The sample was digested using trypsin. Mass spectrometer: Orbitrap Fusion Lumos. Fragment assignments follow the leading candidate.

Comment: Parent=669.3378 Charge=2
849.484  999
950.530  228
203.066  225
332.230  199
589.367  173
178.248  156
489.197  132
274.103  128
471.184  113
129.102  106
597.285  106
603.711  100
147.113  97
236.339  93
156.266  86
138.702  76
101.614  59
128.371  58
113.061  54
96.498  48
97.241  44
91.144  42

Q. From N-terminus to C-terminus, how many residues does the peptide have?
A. 12 residues.

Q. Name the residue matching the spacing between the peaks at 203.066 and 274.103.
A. The spacing comes out at 71.037. That corresponds to alanine (A), residue mass 71.037.

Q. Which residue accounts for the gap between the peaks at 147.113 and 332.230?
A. The gap is 185.117, which matches lysine (K) with carbamidomethylation, residue mass 185.116.

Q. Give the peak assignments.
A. y1-H2O at 129.10, y1 at 147.11, b2 at 203.07, b3 at 274.10, y2 at 332.23, b5-H2O at 471.18, b5 at 489.20, y5 at 589.37, y7 at 849.48, y8 at 950.53

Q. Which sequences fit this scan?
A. SDANTPYGTVK[Carbamidomethyl]K
Match confidence: 90%

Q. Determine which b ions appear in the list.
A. b2, b3 and b5.

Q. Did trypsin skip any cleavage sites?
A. There are none.